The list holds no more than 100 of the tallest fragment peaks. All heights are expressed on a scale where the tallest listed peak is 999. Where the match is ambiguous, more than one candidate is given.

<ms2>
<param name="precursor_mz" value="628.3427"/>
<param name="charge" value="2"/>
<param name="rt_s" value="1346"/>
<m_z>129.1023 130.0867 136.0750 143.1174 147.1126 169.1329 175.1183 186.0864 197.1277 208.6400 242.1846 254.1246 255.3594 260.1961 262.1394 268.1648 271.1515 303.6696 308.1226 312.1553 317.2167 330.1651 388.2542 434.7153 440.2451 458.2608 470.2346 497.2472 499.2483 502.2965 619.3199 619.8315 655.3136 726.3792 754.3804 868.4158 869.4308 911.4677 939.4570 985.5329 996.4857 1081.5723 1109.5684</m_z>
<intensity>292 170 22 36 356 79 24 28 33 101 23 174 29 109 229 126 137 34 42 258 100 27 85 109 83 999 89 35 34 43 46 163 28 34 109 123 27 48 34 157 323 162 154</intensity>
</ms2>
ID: NRPEGTVNAGLK (0.99)
Mods: none; Calculated monoisotopic mass: 1254.6680 Da; Precursor mass error: +2.2 ppm; Explained intensity: 57%; Cleavages seen: 8 of 11; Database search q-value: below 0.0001; Observed mass: 1254.671 Da; Stretches of unproven order: N1-R2, P3-E4, G5-T6
Matched peaks: {"129.1023": "y1-H2O", "130.0867": "y1-NH3", "147.1126": "y1", "186.0864": "int(NA)", "242.1846": "y2-H2O", "254.1246": "b2-NH3", "260.1961": "y2", "271.1515": "b2", "317.2167": "y3", "388.2542": "y4", "434.7153": "b8^2", "470.2346": "b9^2", "497.2472": "b4", "502.2965": "y5", "619.8315": "prec-NH3^2", "655.3136": "b6", "754.3804": "b7", "868.4158": "b8", "911.4677": "a9", "939.4570": "b9", "985.5329": "y10", "996.4857": "b10", "1081.5723": "a11", "1109.5684": "b11"}

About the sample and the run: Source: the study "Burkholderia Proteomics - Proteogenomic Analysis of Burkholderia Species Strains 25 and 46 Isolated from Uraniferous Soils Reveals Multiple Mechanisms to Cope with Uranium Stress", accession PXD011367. Sampled organism(s): Burkholderia sp. H5.7(2011). Recorded for this sample: strain: SRS-46; genome: SAMN08567954; material: cells; treatment: untreated (no uranium); dose: 0 µM uranium; time: 1 day; medium: 4 M medium with 0.04% yeast extract. Proteolytic enzyme: trypsin. The instrument in this experiment was Q Exactive.